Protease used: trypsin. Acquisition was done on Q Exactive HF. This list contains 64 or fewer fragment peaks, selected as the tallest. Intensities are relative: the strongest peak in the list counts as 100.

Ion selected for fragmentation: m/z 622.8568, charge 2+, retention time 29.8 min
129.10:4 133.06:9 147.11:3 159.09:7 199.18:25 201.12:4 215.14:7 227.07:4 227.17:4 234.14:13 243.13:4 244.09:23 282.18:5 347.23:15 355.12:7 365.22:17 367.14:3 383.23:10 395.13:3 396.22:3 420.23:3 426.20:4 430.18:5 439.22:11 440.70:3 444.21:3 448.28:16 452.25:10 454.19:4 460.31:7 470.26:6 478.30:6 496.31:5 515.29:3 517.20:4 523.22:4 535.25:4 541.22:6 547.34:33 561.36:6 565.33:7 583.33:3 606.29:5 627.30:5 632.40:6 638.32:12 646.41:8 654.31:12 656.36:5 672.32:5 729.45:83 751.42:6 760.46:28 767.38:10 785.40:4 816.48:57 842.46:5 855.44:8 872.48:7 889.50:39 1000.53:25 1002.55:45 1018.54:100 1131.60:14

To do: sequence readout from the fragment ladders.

Since the precursor at m/z 622.8568 has charge 2+, its neutral mass is 1243.699 Da.

y ions, from the C-terminus, starting at water plus a proton (19.018):
y1 147.11: +128.09 = K
y2 234.14: +87.03 = S
y3 347.23: +113.09 = L/I
y4 460.31: +113.08 = L/I
y5 547.34: +87.03 = S
y6 646.41: +99.07 = V
y7 760.46: +114.05 = N
y8 889.50: +129.04 = E
y9 1018.54: +129.04 = E
From the last y ion up to MH+: 226.17 = a gap consistent with L/I + L/I

b ladder from the N-terminus, baseline proton = 1.007:
b2 227.17: +226.16 = a gap consistent with L/I + L/I
b? 785.40: +558.23 = an unassigned stretch

Combined: [226.16]EENVSLLSK. These steps give only the mass of each gap. I and L are not distinguished.

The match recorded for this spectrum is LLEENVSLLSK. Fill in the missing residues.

226.16 = LL (calculated 226.168)
Whole peptide: calculated 1243.702 Da, measured 1243.699.

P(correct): 0.99
Annotated peaks:
1018.54  y9
889.50  y8
547.34  y5
760.46  y7
1000.53  y9-H2O
199.18  a2
244.09  int EN
347.23  y3
234.14  y2
767.38  b7-H2O
646.41  y6
872.48  y8-NH3
460.31  y4
215.14  int LE-CO
227.17  b2
785.40  b7
243.13  int LE
201.12  int SL
129.10  y1-H2O
147.11  y1